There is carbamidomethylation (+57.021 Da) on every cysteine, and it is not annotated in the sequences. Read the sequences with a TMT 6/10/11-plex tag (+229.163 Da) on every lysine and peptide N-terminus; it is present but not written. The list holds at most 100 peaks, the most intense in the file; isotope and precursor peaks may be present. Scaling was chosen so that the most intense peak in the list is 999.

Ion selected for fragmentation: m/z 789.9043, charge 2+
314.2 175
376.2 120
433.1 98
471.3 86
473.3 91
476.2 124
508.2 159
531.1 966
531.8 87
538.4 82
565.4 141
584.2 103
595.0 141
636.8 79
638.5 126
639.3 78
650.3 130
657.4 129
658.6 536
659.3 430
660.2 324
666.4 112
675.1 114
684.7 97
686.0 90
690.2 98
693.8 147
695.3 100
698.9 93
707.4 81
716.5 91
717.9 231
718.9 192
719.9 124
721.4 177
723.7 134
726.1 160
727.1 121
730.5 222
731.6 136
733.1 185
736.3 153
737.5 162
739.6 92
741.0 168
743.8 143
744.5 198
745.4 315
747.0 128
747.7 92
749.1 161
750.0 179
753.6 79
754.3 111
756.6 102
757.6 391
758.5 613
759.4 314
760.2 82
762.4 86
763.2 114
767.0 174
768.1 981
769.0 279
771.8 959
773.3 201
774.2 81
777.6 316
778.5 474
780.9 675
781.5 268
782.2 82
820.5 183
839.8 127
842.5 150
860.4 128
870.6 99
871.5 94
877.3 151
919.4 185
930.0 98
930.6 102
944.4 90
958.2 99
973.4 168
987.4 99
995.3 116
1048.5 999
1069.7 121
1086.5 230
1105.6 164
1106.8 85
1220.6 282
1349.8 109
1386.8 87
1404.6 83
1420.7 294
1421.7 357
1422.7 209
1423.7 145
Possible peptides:
1. EGDEVTLICSAR (99%)
PTMs: only the fixed ones | Chemical formula: C62[13C]4H112N17[15N]O24S | Precursor error: +1.2 ppm | Cleavages seen: 8 of 11 | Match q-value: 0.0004 | Observed mass: 1577.794 Da
Assigned peaks: 531.1 is b3, 780.9 is parent-H2O²⁺, 820.5 is y7, 842.5 is b6-H2O, 860.4 is b6, 919.4 is y8, 973.4 is b7, 1048.5 is y9, 1086.5 is b8, 1220.6 is y11, 1404.6 is b11

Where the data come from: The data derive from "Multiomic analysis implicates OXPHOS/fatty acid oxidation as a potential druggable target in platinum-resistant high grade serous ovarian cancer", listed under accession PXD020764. This sample is of Homo sapiens origin. Cell lysates digested, acetyl-lysine peptides enriched with an antibody, TMT-10plex labelled with a pooled bridge channel, analysed by LC-MS/MS on an Orbitrap Fusion. Recorded for this sample: material: cells; health: high grade serous ovarian cancer; extract: acetyl-lysine peptide enrichment (acetylome); multiplexed conditions: cell line pairs (platinum-sensitive and resistant), carboplatin 8 h, 24 h or vehicle, plus bridge channel. Proteolysis: trypsin. Data were collected with CID fragmentation on Orbitrap Fusion. Fragment masses are of low resolution, good to about 0.5 m/z.